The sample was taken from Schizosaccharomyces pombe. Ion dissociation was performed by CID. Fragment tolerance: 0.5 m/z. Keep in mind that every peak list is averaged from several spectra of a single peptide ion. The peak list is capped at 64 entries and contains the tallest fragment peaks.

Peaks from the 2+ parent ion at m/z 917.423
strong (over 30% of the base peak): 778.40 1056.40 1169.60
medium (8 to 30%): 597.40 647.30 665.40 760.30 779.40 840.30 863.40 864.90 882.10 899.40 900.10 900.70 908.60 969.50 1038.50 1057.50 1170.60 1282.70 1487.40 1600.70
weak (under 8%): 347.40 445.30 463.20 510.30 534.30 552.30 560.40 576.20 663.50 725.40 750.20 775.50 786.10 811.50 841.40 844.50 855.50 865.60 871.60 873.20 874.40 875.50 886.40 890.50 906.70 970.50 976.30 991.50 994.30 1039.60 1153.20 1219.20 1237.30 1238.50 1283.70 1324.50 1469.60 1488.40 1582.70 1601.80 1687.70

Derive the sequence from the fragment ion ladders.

A neutral mass of 1832.831 Da follows from the precursor at m/z 917.423 with charge 2+.

y series, reading in from the C-terminus, initial value water plus a proton (19.018):
y? 347.40: +328.38 = a gap (residues unknown)
y? 510.30: +162.90 = Y
y? 597.40: +87.10 = S
y? 725.40: +128.00 = K/Q
y? 840.30: +114.90 = D
y? 969.50: +129.20 = E
y? 1056.40: +86.90 = S
y? 1169.60: +113.20 = L/I
y? 1282.70: +113.10 = L/I
Beyond the last y ion, up to the whole peptide (MH+): 551.14 = a gap (residues unknown)

b series read N-terminus first; origin at a proton (1.007):
b? 552.30: +551.29 = a gap (residues unknown)
b? 665.40: +113.10 = L/I
b? 778.40: +113.00 = L/I
b? 994.30: +215.90 = maybe C + L/I, or D + T, or E + S; order not shown
b? 1324.50: +330.20 = a gap (residues unknown)
b? 1487.40: +162.90 = Y
b? 1600.70: +113.30 = L/I
b? 1687.70: +87.00 = S
Taking water and the last b ion from MH+ leaves 128.13 = K/Q

From these steps alone: <551.29>LLSED(K/Q)SYLS(K/Q). L = Leu or Ile.

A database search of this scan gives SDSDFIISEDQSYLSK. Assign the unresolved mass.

551.29: SDSDF, 551.186 by calculation
The peptide's calculated mass is 1832.832 Da.

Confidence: 99%
Marked peaks: 347.40 y3 | 510.30 y4 | 534.30 b5-18 | 552.30 b5 | 597.40 y5 | 647.30 b6-18 | 665.40 b6 | 725.40 y6 | 760.30 b7-18 | 778.40 b7 | 779.40 b7+i | 840.30 y7 | 841.40 y7+i | 864.90 y15-18^2 | 908.60 precursor-18^2 | 969.50 y8 | 970.50 y8+i | 976.30 b9-18 | 994.30 b9 | 1038.50 y9-18 | 1056.40 y9 | 1057.50 y9+i | 1169.60 y10 | 1170.60 y10+i | 1282.70 y11 | 1283.70 y11+i | 1324.50 b12 | 1469.60 b13-18 | 1487.40 b13 | 1488.40 b13+i | 1582.70 b14-18 | 1600.70 b14 | 1601.80 b14+i | 1687.70 b15